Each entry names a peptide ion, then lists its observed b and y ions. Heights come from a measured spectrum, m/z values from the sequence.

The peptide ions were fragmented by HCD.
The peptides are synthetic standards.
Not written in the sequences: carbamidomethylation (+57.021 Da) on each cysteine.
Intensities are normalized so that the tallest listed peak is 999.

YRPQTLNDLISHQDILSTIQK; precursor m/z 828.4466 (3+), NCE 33
147.113	303	y(1)
275.171	230	y(2)
320.172	179	b(2)
388.255	80	y(3)
489.303	35	y(4)
494.746	163	b(8)++
551.288	48	b(9)++
576.335	162	y(5)
591.828	131	y(10)++
635.344	94	y(11)++
646.331	48	b(5)
689.419	117	y(6)
691.886	28	y(12)++
719.875	95	b(12)++
748.428	69	y(13)++
759.415	47	b(6)
783.905	238	b(13)++
802.503	55	y(7)
841.418	999	b(14)++
873.458	32	b(7)
897.960	700	b(15)++
917.530	152	y(8)
954.502	505	b(16)++
988.485	661	b(8)
998.018	123	b(17)++
1048.542	153	b(18)++
1082.584	60	y(19)++
1101.569	405	b(9)
1105.084	31	b(19)++
1169.114	50	b(20)++
1182.648	104	y(10)
1214.653	410	b(10)
1269.680	219	y(11)
1301.685	266	b(11)
1438.744	106	b(12)

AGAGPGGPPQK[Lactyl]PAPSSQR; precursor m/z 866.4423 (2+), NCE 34
129.066	17	b(2)
175.119	147	y(1)
200.103	12	b(3)
257.124	19	b(4)
303.178	29	y(2)
354.177	13	b(5)
390.210	42	y(3)
411.199	21	b(6)
468.220	70	b(7)
477.242	21	y(4)
565.273	31	b(8)
574.294	291	y(5)
584.309	64	y(10)++
632.836	569	y(11)++
645.331	56	y(6)
661.347	31	y(12)++
662.326	21	b(9)
738.384	155	y(14)++
742.384	999	y(7)
766.894	115	y(15)++
790.384	40	b(10)
942.500	190	y(8)
990.500	67	b(11)
1070.559	65	y(9)
1158.590	27	b(13)
1167.612	362	y(10)
1264.664	454	y(11)
1321.686	138	y(12)
1378.707	112	y(13)
1475.760	58	y(14)
1532.782	17	y(15)

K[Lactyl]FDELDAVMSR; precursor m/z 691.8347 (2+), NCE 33
175.119	377	y(1)
348.192	22	b(2)
463.219	201	b(3)
492.260	236	y(4)
563.297	577	y(5)
678.324	999	y(6)

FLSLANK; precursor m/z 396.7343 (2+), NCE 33
147.113	258	y(1)
261.156	706	y(2)
261.160	706	b(2)
332.193	554	y(3)
445.277	114	y(4)
532.309	999	y(5)
532.313	999	b(5)
645.393	219	y(6)

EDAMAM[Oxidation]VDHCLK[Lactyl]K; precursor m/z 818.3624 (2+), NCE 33
147.113	500	y(1)
245.077	547	b(2)
316.114	999	b(3)
347.229	528	y(2)
447.154	126	b(4)
460.313	163	y(3)
518.192	96	b(5)
665.227	73	b(6)

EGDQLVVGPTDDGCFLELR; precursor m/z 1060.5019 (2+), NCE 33
175.119	365	y(1)
288.203	154	y(2)
417.246	98	y(3)
430.157	72	b(4)
543.241	111	b(5)
894.450	382	y(7)
895.452	187	b(9)
1009.477	85	y(8)
1322.604	364	y(11)
1379.626	999	y(12)
1478.694	624	y(13)
1577.763	148	y(14)

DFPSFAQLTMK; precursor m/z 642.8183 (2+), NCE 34
147.113	301	y(1)
263.103	96	b(2)
278.153	112	y(2)
379.201	249	y(3)
447.187	24	b(4)
492.285	201	y(4)
511.771	475	y(9)++
585.305	28	y(10)++
620.344	136	y(5)
691.381	412	y(6)
838.449	597	y(7)
925.481	999	y(8)
1022.534	597	y(9)

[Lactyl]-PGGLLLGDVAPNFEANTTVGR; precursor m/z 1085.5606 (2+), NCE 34
170.081	21	b(1)
175.119	35	y(1)
227.103	76	b(2)
232.140	103	y(2)
284.124	670	b(3)
331.209	32	y(3)
397.208	999	b(4)
432.257	36	y(4)
510.292	500	b(5)
533.304	30	y(5)
603.299	6	y(11)++
623.376	130	b(6)
638.818	3	y(12)++
647.347	32	y(6)
680.398	28	b(7)
718.384	97	y(7)
795.425	13	b(8)
847.427	45	y(8)
894.493	6	b(9)
994.495	27	y(9)
1108.538	22	y(10)
1205.591	652	y(11)
1276.628	363	y(12)
1375.696	134	y(13)
1490.723	63	y(14)
1547.745	263	y(15)
1660.829	79	y(16)
1773.913	19	y(17)

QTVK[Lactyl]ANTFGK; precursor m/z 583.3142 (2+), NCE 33
147.113	454	y(1)
204.134	449	y(2)
230.114	136	b(2)
329.182	157	b(3)
351.203	289	y(3)
419.227	173	y(7)++
452.250	231	y(4)
468.761	72	y(8)++
566.293	248	y(5)
637.330	999	y(6)
837.446	641	y(7)
936.515	327	y(8)
1037.563	127	y(9)